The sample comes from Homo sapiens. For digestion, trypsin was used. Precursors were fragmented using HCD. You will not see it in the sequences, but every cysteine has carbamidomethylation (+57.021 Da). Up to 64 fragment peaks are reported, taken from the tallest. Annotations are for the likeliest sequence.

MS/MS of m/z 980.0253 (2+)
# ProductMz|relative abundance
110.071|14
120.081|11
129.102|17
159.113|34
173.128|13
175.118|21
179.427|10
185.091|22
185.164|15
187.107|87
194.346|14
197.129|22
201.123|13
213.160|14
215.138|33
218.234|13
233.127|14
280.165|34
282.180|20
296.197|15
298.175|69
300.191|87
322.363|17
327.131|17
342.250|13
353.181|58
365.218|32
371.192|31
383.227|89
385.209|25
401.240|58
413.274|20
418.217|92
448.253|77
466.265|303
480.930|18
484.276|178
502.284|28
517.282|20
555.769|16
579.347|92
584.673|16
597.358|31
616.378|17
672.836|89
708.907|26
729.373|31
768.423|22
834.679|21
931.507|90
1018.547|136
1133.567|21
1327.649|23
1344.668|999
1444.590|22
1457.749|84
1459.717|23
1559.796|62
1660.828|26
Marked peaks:
1344.668 y12
484.276 b5-H2O
1018.547 y9
418.217 y3
931.507 y8
672.836 y12 2+
383.227 b4-H2O
187.107 b2
300.191 b3
1457.749 y13
401.240 b4
159.113 a2
215.138 internal IT
597.358 b6-H2O
729.373 y13 2+
502.284 b5
1327.649 y12-NH3
185.091 internal SP
197.129 internal IT-H2O
175.118 y1
1133.567 y10
517.282 y4
282.180 b3-H2O
327.131 internal PND
185.164 internal VI-CO
213.160 internal VI
120.081 imm(F)
Possible identities:
* SVITTLPNDSPFGLVGWR (prob. 0.90)
Mods: none
Calculated mass: 1958.0262 Da
Precursor error: +5.0 ppm
Share of listed intensity explained: 67%
Backbone bonds with an ion: 11 of 17
Source protein: Adhesion G-protein coupled receptor V1 (ADGRV1, Q8WXG9)
Organism: Homo sapiens
Observed mass: 1958.036 Da